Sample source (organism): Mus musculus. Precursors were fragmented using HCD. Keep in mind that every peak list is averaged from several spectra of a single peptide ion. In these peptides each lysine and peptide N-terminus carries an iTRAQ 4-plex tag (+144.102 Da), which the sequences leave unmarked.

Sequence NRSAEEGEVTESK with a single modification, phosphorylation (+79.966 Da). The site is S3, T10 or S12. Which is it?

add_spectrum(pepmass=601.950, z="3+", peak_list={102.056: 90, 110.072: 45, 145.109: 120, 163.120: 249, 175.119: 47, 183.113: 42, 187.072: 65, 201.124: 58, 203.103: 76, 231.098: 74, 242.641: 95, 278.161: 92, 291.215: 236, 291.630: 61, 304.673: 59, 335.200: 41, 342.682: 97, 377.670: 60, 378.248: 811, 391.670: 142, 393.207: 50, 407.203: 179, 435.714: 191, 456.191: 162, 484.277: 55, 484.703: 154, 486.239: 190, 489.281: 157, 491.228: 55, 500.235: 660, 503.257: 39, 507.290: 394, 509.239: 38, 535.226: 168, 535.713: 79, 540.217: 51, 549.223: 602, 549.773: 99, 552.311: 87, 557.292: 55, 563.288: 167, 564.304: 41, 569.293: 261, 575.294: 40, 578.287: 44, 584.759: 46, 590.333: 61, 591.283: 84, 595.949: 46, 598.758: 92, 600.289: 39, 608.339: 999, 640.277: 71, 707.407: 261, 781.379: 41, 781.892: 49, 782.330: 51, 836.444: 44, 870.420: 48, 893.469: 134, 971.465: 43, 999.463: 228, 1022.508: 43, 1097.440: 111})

The peptide is NRS[+79.9663]AEEGEVTESK, with the modification on S3. The site that agrees with b8 2+ at 549.223, y4 at 608.339 and y5 at 707.407 is S3 and not T10. The assignment to S3 agrees with y2 at 378.248, b8 2+ at 549.223 and y4 at 608.339, while the assignment to S12 does not.

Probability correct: 0.99
Matched peaks:
102.056: Imm-E
145.109: tag ion
183.113: int VT-H2O
187.072: int EG
201.124: int VT
203.103: int TE-CO
231.098: int TE
242.641: b3-H3PO4 2+
278.161: b4-H3PO4 2+
291.215: y1
291.630: b3 2+
304.673: y4 2+
342.682: b5-H3PO4 2+
378.248: y2
391.670: b5 2+
407.203: b6-H3PO4 2+
435.714: b7-H3PO4 2+
456.191: b6 2+
484.277: b3-H3PO4
484.703: b7 2+
489.281: y3-H2O
500.235: b8-H3PO4 2+
507.290: y3
540.217: b8-H2O 2+
549.223: b8 2+
549.773: b9-H3PO4 2+
569.293: precursor-H3PO4 3+
590.333: y4-H2O
595.949: precursor-H2O 3+
598.758: b9 2+
600.289: b10-H3PO4 2+
608.339: y4
640.277: b10-H2O 2+
707.407: y5
782.330: b5
836.444: y6
870.420: b7-H3PO4
893.469: y7
999.463: b8-H3PO4
1022.508: y8
1097.440: b8